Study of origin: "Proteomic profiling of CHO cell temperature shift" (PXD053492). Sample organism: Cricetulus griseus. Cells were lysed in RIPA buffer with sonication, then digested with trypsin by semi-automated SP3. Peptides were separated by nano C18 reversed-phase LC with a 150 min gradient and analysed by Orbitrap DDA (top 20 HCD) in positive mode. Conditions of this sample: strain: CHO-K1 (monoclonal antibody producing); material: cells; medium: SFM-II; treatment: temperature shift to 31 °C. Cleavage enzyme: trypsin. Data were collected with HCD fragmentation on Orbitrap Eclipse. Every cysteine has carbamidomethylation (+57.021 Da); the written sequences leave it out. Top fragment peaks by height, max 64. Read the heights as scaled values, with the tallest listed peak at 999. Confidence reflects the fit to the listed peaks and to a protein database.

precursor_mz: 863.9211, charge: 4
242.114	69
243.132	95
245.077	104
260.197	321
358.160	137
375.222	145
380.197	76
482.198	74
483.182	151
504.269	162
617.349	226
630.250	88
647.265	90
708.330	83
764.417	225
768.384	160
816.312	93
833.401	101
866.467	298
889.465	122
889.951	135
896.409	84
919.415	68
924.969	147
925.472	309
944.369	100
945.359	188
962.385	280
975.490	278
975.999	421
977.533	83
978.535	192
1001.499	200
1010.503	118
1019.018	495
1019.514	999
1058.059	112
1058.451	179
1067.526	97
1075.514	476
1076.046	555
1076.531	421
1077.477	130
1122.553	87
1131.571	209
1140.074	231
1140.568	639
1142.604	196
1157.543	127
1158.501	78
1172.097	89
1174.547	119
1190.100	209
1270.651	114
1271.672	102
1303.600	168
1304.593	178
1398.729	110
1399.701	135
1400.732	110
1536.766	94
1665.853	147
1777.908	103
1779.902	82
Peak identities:
- y2, 260.197
- y3, 375.222
- y4, 504.269
- y5, 617.349
- y6, 764.417
- y8, 978.535
- y10, 1270.651
- y11, 1398.729
- y12^2, 768.384
- y14, 1777.908
- y14^2, 889.465
- y15^2, 924.969
- y16^2, 975.490
- y17^2, 1019.018
- y19^2, 1140.074
- b9, 962.385
- b11, 1174.547
- b12, 1303.600
- y17-17^2, 1010.503
- y19-17^2, 1131.571
- b5-18, 482.198
- b5-17, 483.182
- b6-17, 630.250
- b8-17, 816.312
- b9-18, 944.369
- b9-17, 945.359
- b10-17, 1058.451
- int(DEL), 358.160
- y15^2 iso1, 925.472
- y16^2 iso1, 975.999
- y17^2 iso1, 1019.514
- b12 iso1, 1304.593
Candidate sequences:
1) GVDNNFADELVELSTALEHQEYITFLEDLK, probability 0.99
Modified residues: none
Monoisotopic mass: 3451.6671 Da
Bonds covered: 16 of 29
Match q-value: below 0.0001
Order not fixed by the main ion series: G1-E9, L10-V11, L17-E18, E21-Y22, I23-T24, L29-K30